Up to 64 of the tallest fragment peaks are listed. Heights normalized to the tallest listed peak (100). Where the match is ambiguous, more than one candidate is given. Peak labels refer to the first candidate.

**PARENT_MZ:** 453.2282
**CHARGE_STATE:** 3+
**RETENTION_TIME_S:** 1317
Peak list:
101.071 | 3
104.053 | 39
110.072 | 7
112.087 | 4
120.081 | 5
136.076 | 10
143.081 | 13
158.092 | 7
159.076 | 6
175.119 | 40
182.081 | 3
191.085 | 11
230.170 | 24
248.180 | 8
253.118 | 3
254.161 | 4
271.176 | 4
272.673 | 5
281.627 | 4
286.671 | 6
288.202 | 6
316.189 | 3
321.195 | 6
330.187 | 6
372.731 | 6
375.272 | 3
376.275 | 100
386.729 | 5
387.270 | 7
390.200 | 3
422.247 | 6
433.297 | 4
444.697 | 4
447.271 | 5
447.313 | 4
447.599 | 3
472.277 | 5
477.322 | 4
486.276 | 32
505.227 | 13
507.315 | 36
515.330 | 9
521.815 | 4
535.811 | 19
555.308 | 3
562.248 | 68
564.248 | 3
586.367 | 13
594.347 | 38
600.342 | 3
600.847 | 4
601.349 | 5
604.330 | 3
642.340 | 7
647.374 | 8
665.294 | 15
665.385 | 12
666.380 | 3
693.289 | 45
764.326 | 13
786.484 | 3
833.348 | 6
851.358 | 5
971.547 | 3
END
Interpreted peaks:
104.053,imm M
159.076,int. AS
230.170,whole tag
254.161,y2²⁺
376.275,y1
390.200,b1
505.227,b2
507.315,y2
562.248,b3
594.347,y3
647.374,y4-H2O
665.294,a4
665.385,y4
693.289,b4
764.326,b5
833.348,b6-H2O
851.358,b6
Candidate: [+229.1629]-C[+57.0215]DGMASMK[+229.1629]
ID confidence: 0.99
Modifications: a TMT 6/10/11-plex tag on the N-terminus, carbamidomethylation on C1 and a TMT 6/10/11-plex tag on K8 | Chemical formula: C49[13C]8H98N12[15N]2O17S3 | Theoretical neutral mass: 1356.6606 Da | Share of listed intensity explained: 57% | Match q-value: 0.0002 | Organism: Oceanidesulfovibrio marinus | Order not fixed by the main ion series: none
Probable co-eluting peptide: [+229.1629]-RGESLAQVIR, 3+, precursor 453.28. Ions: y1 175.119, y2 288.202, y3 387.270, y4 515.330, y5 586.367, y7 786.484, b7 971.547

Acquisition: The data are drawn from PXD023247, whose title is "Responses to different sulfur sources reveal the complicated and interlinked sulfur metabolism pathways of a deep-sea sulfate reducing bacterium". The sample derives from Oceanidesulfovibrio marinus. The sample: run type: fraction series; strain: CS1; material: cells. Digestion of the proteins employed trypsin. The fragmentation method was HCD, and the measurements were made on Q Exactive Plus.